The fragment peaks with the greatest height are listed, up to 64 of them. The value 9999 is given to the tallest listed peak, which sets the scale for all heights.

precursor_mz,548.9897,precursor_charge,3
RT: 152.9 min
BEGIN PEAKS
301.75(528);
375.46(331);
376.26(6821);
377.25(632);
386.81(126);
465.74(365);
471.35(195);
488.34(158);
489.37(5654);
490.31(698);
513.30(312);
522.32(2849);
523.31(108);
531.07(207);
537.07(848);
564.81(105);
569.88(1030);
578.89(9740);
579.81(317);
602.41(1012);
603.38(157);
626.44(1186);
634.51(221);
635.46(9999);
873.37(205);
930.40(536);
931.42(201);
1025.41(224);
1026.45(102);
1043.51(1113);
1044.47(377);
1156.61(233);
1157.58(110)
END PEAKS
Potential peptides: {"ESLC(cam)QAALGLILK(tmt)": 0.99}
PTMs: carbamidomethylation on C4 and a TMT 6/10/11-plex tag on K13
Theoretical neutral mass: 1643.9483 Da
Bonds covered: 5 of 12
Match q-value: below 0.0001
Measured neutral mass: 1643.947 Da
Identified fragments:
301.75 → y3²⁺
376.26 → y1
377.25 → y1+i
465.74 → b9²⁺
471.35 → y2-H2O
489.37 → y2
513.30 → b10-H2O²⁺
522.32 → b10²⁺
569.88 → b11-H2O²⁺ or y9-NH3²⁺
602.41 → y3
603.38 → y3+i
626.44 → b12-H2O²⁺
635.46 → b12²⁺
873.37 → b8
930.40 → b9
931.42 → b9+i
1025.41 → b10-H2O
1043.51 → b10
1044.47 → b10+i
1156.61 → b11
1157.58 → b11+i

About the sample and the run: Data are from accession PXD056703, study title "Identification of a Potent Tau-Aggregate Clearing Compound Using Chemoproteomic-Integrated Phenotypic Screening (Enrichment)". The biological source of the sample is Homo sapiens. Experimental condition: strain: SH-SY5Y; material: cell lysate; extract: streptavidin enrichment of probe-labelled proteins. The protease here was trypsin. These are CID spectra acquired on Orbitrap Fusion Lumos. Fragment m/z values are accurate only to about 0.5.